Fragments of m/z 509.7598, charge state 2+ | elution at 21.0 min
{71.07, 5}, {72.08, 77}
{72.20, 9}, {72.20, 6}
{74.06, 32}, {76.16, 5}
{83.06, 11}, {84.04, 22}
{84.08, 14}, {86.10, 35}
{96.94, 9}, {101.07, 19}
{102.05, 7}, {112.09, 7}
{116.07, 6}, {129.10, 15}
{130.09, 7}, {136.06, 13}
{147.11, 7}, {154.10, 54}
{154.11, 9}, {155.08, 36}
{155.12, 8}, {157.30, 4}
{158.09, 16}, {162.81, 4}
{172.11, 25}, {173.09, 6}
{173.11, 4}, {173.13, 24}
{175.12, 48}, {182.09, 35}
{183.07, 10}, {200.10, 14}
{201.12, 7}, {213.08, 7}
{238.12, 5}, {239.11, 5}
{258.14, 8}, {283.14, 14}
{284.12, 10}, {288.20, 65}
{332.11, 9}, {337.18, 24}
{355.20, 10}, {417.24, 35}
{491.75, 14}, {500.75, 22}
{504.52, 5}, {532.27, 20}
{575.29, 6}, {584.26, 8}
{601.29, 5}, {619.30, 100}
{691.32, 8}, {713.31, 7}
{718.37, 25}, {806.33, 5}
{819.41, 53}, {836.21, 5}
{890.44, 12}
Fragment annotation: 619.30 y5+ | 72.08 imm(V) | 288.20 y2+ | 819.41 y7+ | 175.12 y1+ | 155.08 int(AT-H2O) | 86.10 imm(L/I) | 182.09 b2-H2O+ | 417.24 y3+ | 74.06 imm(T) | 172.11 a2+ | 718.37 y6+ | 173.13 int(TV-CO) | 84.04 imm(E-H2O) | 500.75 precursor-H2O++ | 532.27 y4+ | 101.07 a1+ | 158.09 y1-NH3+ | 200.10 b2+ | 283.14 b3-H2O+ | 284.12 b3-NH3+ | 183.07 b2-NH3+ | 332.11 int(SDE) | 584.26 b6-H2O+ | 201.12 int(TV) | 112.09 imm(R-NH3) | 713.31 b7-H2O+ | 102.05 imm(E) | 173.09 int(AT) | 601.29 y5-H2O+
Match: QATVSDEIR, firm, 99%
Molecular formula: C41H71N13O17 | Calculated monoisotopic mass: 1017.5091 Da | Precursor mass error: -4.0 ppm | Intensity explained: 72% | Backbone bonds with an ion: 7 of 8 | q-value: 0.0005 | Source protein: Ribbon-helix-helix protein CopG domain-containing protein (NITMOv2_1933, A0A0K2GCN0) | Location: 27-35 | Organism: Nitrospira moscoviensis | Observed mass: 1017.505 Da

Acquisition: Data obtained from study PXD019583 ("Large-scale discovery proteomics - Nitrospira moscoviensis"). The sample was obtained from Nitrospira moscoviensis. Conditions of this sample: run type: fraction series; strain: M-1; genome: NZ_CP011801.1; material: cells; medium: NOB mineral salts medium with nitrite; setting: membrane bioreactor, steady state; extract: soluble protein fraction, high pH reversed-phase fractionated; fraction: high pH fraction 1. Proteins were subjected to digestion with trypsin. The data come from Q Exactive.